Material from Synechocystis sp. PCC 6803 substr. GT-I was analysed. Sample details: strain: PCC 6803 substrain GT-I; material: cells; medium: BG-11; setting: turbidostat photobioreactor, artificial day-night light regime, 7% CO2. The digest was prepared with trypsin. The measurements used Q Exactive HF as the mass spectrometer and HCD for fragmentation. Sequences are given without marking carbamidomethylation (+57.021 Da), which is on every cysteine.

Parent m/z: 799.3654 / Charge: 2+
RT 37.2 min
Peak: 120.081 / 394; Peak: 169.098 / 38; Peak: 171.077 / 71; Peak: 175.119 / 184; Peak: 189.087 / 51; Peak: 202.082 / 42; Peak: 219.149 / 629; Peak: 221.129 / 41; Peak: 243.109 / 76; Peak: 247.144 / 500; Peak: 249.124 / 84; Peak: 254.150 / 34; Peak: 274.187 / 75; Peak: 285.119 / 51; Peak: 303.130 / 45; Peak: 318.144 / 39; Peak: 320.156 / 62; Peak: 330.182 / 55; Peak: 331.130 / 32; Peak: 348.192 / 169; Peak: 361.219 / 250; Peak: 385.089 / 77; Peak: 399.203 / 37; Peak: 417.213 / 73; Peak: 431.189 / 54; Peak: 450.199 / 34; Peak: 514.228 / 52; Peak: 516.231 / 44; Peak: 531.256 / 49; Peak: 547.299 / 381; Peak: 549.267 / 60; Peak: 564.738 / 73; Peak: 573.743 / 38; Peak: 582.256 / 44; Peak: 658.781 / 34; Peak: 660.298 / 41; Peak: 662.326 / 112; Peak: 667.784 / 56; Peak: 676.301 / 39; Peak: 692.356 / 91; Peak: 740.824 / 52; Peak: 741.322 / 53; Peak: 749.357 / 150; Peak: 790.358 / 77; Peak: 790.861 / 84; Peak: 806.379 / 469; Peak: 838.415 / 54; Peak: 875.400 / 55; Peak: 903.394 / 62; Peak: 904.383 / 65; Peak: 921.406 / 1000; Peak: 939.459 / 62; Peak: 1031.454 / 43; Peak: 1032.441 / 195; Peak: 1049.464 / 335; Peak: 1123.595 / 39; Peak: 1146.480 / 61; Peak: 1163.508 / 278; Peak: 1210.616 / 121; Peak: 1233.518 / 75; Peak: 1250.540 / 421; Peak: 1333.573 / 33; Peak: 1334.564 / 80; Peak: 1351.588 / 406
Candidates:
1) VFTSNQN[Deamidated]GSDWSVR (confidence 99%)
Mods: deamidation on N7 | Share of listed intensity explained: 90% | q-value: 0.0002 | From protein: Probable thylakoid lumen protein sll0997 (sll0997, P73126) | Organism: Synechocystis sp. | Stretches of unproven order: V1-F2
Explained peaks:
- 175.12: y1 +R
- 274.19: y2 +V
- 361.22: y3 +S
- 547.30: y4 +W
- 662.33: y5 +D
- 749.36: y6 +S
- 806.38: y7 +G
- 921.41: y8 +N[Deamidated]
- 1049.46: y9 +Q
- 1163.51: y10 +N
- 582.26: y10^2
- 1250.54: y11 +S
- 1351.59: y12 +T
- 676.30: y12^2
- 247.14: b2 +VF
- 348.19: b3 +T
- 549.27: b5 +SN
- 903.39: y8-18
- 904.38: y8-17
- 1031.45: y9-18
- 1032.44: y9-17
- 516.23: y9-18^2
- 1146.48: y10-17
- 573.74: y10-17^2
- 1233.52: y11-17
- 1333.57: y12-18
- 1334.56: y12-17
- 667.78: y12-17^2
- 740.82: y13-18^2
- 741.32: y13-17^2
- 330.18: b3-18
- 417.21: b4-18
- 531.26: b5-18
- 660.30: b6-17
- 219.15: a2
- 790.36: parent-18^2
- 171.08: internal TS-18
- 189.09: internal TS
- 202.08: internal SN
- 221.13: internal FT-28
- 243.11: internal NQ
- 249.12: internal FT
- 285.12: internal TSN-18
- 303.13: internal TSN
- 431.19: internal TSNQ
- 450.20: internal FTSN
- 120.08: imm. F
- 790.86: parent-18^2 isotope